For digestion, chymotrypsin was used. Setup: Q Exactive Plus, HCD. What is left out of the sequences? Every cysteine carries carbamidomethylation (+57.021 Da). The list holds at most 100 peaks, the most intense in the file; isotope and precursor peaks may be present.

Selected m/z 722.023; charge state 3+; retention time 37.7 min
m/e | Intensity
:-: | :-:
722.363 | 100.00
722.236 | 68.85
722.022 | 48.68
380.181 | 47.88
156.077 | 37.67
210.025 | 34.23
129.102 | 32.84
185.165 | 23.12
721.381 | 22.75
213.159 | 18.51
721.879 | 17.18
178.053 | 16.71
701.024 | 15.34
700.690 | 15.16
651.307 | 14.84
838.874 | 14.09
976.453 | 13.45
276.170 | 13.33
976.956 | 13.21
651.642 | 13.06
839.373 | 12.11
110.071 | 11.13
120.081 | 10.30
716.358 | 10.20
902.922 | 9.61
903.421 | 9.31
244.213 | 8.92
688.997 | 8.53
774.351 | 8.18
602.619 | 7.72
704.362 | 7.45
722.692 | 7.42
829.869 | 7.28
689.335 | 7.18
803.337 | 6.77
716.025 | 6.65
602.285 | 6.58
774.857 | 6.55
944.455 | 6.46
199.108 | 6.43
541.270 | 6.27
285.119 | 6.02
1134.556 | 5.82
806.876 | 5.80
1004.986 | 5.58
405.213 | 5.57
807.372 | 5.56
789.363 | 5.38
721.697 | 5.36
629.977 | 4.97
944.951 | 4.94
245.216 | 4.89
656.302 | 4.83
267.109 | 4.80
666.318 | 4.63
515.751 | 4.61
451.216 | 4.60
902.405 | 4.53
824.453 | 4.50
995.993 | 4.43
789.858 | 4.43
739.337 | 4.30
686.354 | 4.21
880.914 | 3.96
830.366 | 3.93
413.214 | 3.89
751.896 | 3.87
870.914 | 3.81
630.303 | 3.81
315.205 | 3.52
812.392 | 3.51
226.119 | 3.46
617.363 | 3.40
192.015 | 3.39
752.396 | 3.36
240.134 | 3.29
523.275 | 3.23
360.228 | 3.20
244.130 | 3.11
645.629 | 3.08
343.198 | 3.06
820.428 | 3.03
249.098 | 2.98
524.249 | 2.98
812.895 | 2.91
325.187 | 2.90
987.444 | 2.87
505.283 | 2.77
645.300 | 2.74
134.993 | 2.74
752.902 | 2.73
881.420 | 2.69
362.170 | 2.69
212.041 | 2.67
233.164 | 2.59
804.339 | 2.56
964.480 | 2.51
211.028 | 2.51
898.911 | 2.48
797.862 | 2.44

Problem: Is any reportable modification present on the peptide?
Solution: Modified: yes (oxidation on M13).

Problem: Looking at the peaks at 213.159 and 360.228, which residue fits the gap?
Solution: The residue mass of phenylalanine (F) is 147.068, which matches the gap of 147.069.

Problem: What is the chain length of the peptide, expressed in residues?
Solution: A total of 18 residues.

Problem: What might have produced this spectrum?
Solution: VLFKESESVDKVM[+15.9949]DQKEH, 99%

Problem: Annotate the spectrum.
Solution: 156.077 y1 +H, 285.119 y2 +E, 413.214 y3 +K, 541.270 y4 +Q, 656.302 y5 +D, 803.337 y6 +M[+15.9949], 902.405 y7 +V, 515.751 y8(2+) +K, 666.318 y11(2+) +SVD, 774.351 y13(2+) +SE, 838.874 y14(2+) +E, 902.922 y15(2+) +K, 602.285 y15(3+), 976.453 y16(2+) +F, 651.307 y16(3+), 688.997 y17(3+) +L, 213.159 b2 +VL, 360.228 b3 +F, 617.363 b5 +KE, 1134.556 b10, 812.392 b14(2+), 1004.986 b17(2+) +QKE, 267.109 y2-H2O, 524.249 y4-NH3, 739.337 y6-CH4SO, 806.876 y14-CH4SO(2+), 829.869 y14-H2O(2+), 944.455 y16-CH4SO(2+), 995.993 b17-H2O(2+), 185.165 a2, 700.690 parent-CH4SO(3+), 716.025 parent-H2O(3+), 722.022 parent(3+), 244.130 internal DK, 276.170 internal FK, 343.198 internal VDK, 405.213 internal FKE, 110.071 imm(H), 120.081 imm(F), 602.619 y15(3+) M+1, 651.642 y16(3+) M+1, 689.335 y17(3+) M+1, 701.024 parent-CH4SO(3+) M+1, 716.358 parent-H2O(3+) M+1, 774.857 y13(2+) M+1, 804.339 y6 M+1, 807.372 y14-CH4SO(2+) M+1, 812.895 b14(2+) M+1, 830.366 y14-H2O(2+) M+1, 839.373 y14(2+) M+1, 903.421 y15(2+) M+1, 944.951 y16-CH4SO(2+) M+1, 976.956 y16(2+) M+1